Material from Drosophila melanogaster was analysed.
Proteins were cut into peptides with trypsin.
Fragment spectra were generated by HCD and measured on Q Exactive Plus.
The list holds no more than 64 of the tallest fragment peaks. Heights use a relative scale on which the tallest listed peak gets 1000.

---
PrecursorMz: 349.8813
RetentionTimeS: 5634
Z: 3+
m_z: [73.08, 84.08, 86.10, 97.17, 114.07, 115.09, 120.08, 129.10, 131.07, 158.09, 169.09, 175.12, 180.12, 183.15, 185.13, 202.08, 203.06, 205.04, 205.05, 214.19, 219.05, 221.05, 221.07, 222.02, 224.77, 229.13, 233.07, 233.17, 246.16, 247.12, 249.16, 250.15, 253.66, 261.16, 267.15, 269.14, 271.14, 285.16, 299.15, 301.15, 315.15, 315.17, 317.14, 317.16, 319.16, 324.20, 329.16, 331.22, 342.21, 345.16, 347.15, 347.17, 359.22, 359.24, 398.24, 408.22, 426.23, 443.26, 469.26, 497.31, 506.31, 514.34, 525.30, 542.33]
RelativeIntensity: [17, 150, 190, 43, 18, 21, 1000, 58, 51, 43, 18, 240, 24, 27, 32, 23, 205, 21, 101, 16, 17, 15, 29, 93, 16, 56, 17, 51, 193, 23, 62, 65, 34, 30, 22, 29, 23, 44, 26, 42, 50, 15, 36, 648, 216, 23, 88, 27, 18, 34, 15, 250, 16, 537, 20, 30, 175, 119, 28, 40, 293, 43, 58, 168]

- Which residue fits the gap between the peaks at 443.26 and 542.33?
  Delta = 99.07; match: valine (V) (residue mass 99.07).

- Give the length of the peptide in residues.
  Length: 9 residues.

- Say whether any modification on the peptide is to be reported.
  No, nothing to report.

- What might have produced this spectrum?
  KLSNVFLAR, firm

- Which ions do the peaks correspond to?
  120.08,imm. F
359.24,y3
506.31,y4
175.12,y1
246.16,y2
86.10,imm. L/I
426.23,b4-NH3
542.33,b5
84.08,imm. K-NH3
443.26,b4
525.30,b5-NH3
229.13,y2-NH3
233.17,internal-FL-CO
514.34,a5
158.09,y1-NH3
301.15,internal-SNV
253.66,y4^2
185.13,internal-LA
261.16,internal-FL
180.12,y3^2
202.08,internal-SN
342.21,y3-NH3
214.19,a2
315.17,internal-LSN

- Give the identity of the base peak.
  At m/z 120.08: imm. F, corresponding to the immonium ion of phenylalanine.